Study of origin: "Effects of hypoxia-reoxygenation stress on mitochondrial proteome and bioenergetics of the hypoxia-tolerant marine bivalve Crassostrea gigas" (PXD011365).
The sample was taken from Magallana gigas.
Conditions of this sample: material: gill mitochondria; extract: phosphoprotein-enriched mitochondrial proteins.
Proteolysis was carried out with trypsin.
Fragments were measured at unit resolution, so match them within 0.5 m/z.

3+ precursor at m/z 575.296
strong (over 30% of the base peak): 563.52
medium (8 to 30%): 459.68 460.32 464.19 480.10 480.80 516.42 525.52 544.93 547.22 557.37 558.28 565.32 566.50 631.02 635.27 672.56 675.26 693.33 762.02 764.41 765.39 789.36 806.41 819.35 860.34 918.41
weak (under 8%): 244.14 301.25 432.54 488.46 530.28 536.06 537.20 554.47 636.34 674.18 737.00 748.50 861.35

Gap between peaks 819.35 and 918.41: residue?
Between the peaks lies a gap of 99.06, matching valine (V), for which the residue mass is 99.07.

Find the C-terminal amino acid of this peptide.
Lysine (K).

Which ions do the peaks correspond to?
459.68 [b8(2+)]; 464.19 [y4]; 516.42 [b9(2+)]; 547.22 [y5-H2O]; 565.32 [y5]; 631.02 [b11(2+)]; 635.27 [b5]; 636.34 [b5 isotope]; 672.56 [b12-H2O(2+)]; 675.26 [y6-H2O or y12-H2O(2+)]; 693.33 [y6]; 737.00 [b13-H2O(2+)]; 806.41 [y7]; 819.35 [b7]; 918.41 [b8]

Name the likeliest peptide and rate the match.
QVEDYLAVLQTTESK [99%]

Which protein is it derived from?
Ribosome-binding protein 1 (CGI_10004563, K1PHS4), residues 830 to 844; number of other genes with the same peptide: 4.

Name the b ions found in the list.
b5, b7, b8, b9 and b11.

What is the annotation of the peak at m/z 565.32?
The ion y5 accounts for m/z 565.32: the last 5 residues (TTESK), charge 1+.

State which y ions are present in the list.
y4, y5, y6 and y7.